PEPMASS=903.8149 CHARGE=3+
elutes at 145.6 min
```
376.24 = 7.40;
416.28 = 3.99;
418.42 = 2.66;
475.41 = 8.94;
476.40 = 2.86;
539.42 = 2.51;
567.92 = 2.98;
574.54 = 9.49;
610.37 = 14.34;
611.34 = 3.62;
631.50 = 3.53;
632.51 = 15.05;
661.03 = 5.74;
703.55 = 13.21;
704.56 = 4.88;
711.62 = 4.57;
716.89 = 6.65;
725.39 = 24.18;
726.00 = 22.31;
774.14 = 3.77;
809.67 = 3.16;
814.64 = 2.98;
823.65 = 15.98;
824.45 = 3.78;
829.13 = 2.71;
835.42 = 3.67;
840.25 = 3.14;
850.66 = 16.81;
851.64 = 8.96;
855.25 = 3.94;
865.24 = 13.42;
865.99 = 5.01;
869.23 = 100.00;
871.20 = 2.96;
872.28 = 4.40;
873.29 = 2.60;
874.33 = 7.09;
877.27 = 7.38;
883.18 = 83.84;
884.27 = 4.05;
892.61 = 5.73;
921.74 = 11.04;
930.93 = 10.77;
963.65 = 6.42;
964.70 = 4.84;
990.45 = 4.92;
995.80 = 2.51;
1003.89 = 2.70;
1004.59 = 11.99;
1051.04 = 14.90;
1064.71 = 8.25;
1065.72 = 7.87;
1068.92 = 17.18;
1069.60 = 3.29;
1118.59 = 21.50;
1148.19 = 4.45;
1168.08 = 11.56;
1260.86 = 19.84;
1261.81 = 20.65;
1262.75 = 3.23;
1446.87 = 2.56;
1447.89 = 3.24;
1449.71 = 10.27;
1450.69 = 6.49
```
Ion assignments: 376.24 (y1); 416.28 (b2); 418.42 (b6^2); 475.41 (y2); 476.40 (y2 iso1); 539.42 (b8^2); 567.92 (b9^2); 574.54 (y3); 610.37 (b4); 611.34 (b4 iso1); 632.51 (b10^2); 661.03 (b11^2); 703.55 (y4); 704.56 (y4 iso1); 725.39 (b12^2); 774.14 (b13^2); 823.65 (b14^2); 835.42 (b6); 850.66 (y5); 851.64 (y5 iso1); 865.24 (y14-H2O^2 or b15-H2O^2); 921.74 (b16-H2O^2); 930.93 (b16^2); 1051.04 (y17^2); 1064.71 (y7); 1068.92 (b18^2); 1260.86 (y9); 1446.87 (y11); 1449.71 (b12); 1450.69 (b12 iso1)
Best match: [+229.1629]-AN[+0.9840]GHPQQNGEGEPVTLFEVVK[+229.1629]
Estimated confidence: 90%
Other candidates: n/a
Elemental formula: C114[13C]8H191N29[15N]2O38
Calculated monoisotopic mass: 2708.4175 Da
Precursor mass error: +2.0 ppm
Protein match: Cohesin subunit SA-1 (STAG1, Q8WVM7)
Neutral mass: 2708.423 Da
Order taken from the database: A1-N2, G3-H4, P5-Q6, Q7-N8, T15-L16

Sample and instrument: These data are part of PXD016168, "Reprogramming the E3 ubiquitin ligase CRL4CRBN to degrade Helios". Species of origin: Homo sapiens. Conditions of this sample: run type: fraction series; strain: Jurkat; material: cells; health: T-cell acute lymphoblastic leukemia cell line; time: 4 hours; tmt channels: vehicle (DMSO) x3, ALV1 1 µM, ALV2 1 µM; fraction: 19. The proteins were cleaved with trypsin. Instrument and fragmentation method: Orbitrap Fusion Lumos, CID. MS2 resolution: low (0.5 m/z tolerance).